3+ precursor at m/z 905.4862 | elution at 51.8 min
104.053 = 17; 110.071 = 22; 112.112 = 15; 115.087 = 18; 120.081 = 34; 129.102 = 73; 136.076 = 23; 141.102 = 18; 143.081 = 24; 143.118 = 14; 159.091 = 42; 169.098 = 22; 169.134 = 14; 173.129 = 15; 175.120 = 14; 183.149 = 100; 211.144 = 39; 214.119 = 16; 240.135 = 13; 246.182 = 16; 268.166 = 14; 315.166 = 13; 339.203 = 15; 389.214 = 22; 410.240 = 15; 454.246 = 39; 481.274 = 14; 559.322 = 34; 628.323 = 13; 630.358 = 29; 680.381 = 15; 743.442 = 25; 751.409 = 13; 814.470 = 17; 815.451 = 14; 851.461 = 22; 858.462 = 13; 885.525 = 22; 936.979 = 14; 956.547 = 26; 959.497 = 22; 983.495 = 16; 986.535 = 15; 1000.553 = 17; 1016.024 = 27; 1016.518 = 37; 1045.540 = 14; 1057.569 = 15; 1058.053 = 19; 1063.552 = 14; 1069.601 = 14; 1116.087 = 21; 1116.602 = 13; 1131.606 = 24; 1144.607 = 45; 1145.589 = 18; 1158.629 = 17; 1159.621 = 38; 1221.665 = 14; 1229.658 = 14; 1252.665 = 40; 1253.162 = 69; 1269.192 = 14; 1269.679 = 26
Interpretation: [+26.0157]-AIWGFNGTERPGAVYLAAALAGLNQK (confidence 90%)
Modified residues: an acetaldehyde adduct on the N-terminus
Precursor error: +1.0 ppm
Share of listed intensity explained: 49%
Bond coverage: 13 of 25
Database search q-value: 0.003
Taxon: Akkermansia muciniphila
Order not shown by the fragments: A1-I2, G7-P11, G12-L16, G22-L23, N24-K26
Explained peaks:
| m/z | ion |
|---|---|
| 389.214 | y3 |
| 559.322 | y5 |
| 630.358 | y6 |
| 743.442 | y7 |
| 814.470 | y8 |
| 885.525 | y9 |
| 956.547 | y10 |
| 1000.553 | y20 2+ |
| 1057.569 | y21 2+ |
| 1159.621 | y23 2+ |
| 1252.665 | y24 2+ |
| 211.144 | b2 |
| 454.246 | b4 |
| 628.323 | b11 2+ |
| 129.102 | y1-H2O |
| 183.149 | a2 |
| 214.119 | internal AAA |
| 120.081 | imm F |
| 136.076 | imm Y |
| 159.091 | imm W |
| 1253.162 | y24 2+ isotope |

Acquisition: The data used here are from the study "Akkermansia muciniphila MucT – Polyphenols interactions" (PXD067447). The biological material was derived from Akkermansia muciniphila ATCC BAA-835. Sample details: strain: MucT (ATCC BAA-835); material: cells; medium: basal medium; treatment: vehicle control; time: 21 h. Protease for the digest: trypsin. Instrument: Orbitrap Exploris 480; fragmentation: HCD.